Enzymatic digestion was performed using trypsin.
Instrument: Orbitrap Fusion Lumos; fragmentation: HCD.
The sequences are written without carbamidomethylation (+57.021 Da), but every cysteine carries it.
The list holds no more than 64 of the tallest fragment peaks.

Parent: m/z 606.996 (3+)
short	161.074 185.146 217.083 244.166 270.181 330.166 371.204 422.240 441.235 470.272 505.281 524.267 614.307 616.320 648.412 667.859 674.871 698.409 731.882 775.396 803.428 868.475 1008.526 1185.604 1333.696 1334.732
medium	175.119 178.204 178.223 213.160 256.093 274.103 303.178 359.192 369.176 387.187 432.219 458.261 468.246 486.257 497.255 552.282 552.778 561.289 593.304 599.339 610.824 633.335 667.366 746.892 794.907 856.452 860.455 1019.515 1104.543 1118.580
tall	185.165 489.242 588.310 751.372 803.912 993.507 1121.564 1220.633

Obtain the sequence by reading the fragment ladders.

The precursor ion at m/z 606.996 carries charge 3+, so its neutral mass is 1817.966 Da.

Reading the y ions from the C-terminus, with water plus a proton (19.018) as the start:
y1 175.119: +156.101 = R
y? 303.178: +128.059 = maybe Q, or A + G; order not shown
y? 432.219: +129.041 = E
y? 489.242: +57.023 = G
y? 588.310: +99.068 = V
y? 751.372: +163.062 = Y
y? 993.507: +242.135 = maybe E + L/I, or K + N; order not shown
y? 1121.564: +128.057 = Q
y? 1220.633: +99.069 = V
From the final y ion to the full peptide (MH+): 598.34 = a gap, not read here

b series, N-terminal end first, starting from the mass of a proton (1.007):
b2 213.160: +212.153 = maybe L/I + V; order not shown
b3 270.181: +57.021 = G
b5 486.257: +216.076 = maybe D + T, or E + S; order not shown
b6 599.339: +113.082 = L/I
b7 698.409: +99.070 = V

Sequence with mass gaps: <gap 212.153>G<gap 216.076>LVQ<gap 242.135>YVGE<gap 128.059>R. Any L could be I.

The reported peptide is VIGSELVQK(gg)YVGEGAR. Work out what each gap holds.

212.153: VI, 212.152 by calculation
216.076: SE, 216.075 by calculation
242.135: K(gg), 242.138 by calculation
128.059: GA, 128.059 by calculation
Total: 1817.964 Da calculated, 1817.966 Da from the precursor.

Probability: 99%
Assigned peaks: {"175.119": "y1", "185.165": "a2", "213.160": "b2", "217.083": "internal SE", "256.093": "internal GSE-H2O", "270.181": "b3", "274.103": "internal GSE", "303.178": "y3", "330.166": "internal SEL", "371.204": "internal QK(gg)", "387.187": "internal IGSE", "432.219": "y4", "458.261": "a5", "468.246": "b5-H2O", "470.272": "internal VQK(gg)", "486.257": "b5", "489.242": "y5", "497.255": "y8^2", "552.282": "y9-H2O^2", "552.778": "y9-NH3^2", "561.289": "y9^2", "588.310": "y6", "599.339": "b6", "610.824": "y10^2", "633.335": "internal VQK(gg)Y", "667.366": "y11^2", "698.409": "b7", "731.882": "y12^2", "751.372": "y7", "775.396": "y13^2", "794.907": "y14-H2O^2", "803.912": "y14^2", "860.455": "y15^2", "993.507": "y8", "1104.543": "y9-NH3", "1121.564": "y9", "1220.633": "y10"}